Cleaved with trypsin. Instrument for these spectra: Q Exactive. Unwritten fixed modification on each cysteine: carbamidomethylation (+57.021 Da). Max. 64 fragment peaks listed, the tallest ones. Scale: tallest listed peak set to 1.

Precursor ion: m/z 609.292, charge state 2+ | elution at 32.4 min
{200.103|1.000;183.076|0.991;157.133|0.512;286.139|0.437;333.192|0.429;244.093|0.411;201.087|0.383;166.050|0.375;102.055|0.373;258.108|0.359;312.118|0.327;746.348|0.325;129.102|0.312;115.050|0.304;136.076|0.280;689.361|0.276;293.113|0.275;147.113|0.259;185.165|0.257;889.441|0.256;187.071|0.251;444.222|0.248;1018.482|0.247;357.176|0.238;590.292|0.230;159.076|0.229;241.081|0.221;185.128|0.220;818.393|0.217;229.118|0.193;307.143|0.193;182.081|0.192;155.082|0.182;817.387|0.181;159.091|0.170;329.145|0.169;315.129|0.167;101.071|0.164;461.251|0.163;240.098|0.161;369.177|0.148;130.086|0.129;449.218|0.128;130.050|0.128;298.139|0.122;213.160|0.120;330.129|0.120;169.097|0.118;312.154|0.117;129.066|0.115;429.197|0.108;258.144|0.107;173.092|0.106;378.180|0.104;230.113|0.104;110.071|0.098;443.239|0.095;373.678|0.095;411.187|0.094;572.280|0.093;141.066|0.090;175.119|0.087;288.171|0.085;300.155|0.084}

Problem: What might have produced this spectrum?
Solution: AQEAEVEQWK, probability 99%

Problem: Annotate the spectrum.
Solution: {"immonium Q": 101.071, "immonium E": 102.055, "y1-H2O": 129.102, "y1-NH3": 130.086, "y1": 147.113, "immonium W": 159.091, "b2-NH3": 183.076, "b2": 200.103, "internal-AEV": 300.155, "b3-NH3": 312.118, "b3": 329.145, "internal-EAE": 330.129, "y2": 333.192, "internal-VEQ": 357.176, "internal-EAEV": 429.197, "y3-H2O": 443.239, "y3-NH3": 444.222, "y3": 461.251, "y4-H2O": 572.280, "y4": 590.292, "y5": 689.361, "y7": 889.441, "y8": 1018.482}

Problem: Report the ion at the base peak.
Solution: The signal at m/z 200.103 is annotated b2: the first 2 residues (AQ), charge 1+.

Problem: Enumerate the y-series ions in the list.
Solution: y1, y2, y3, y4, y5, y7 and y8.

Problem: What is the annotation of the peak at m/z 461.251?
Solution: Identity of m/z 461.251: y3 - the last 3 residues (QWK), charge 1+.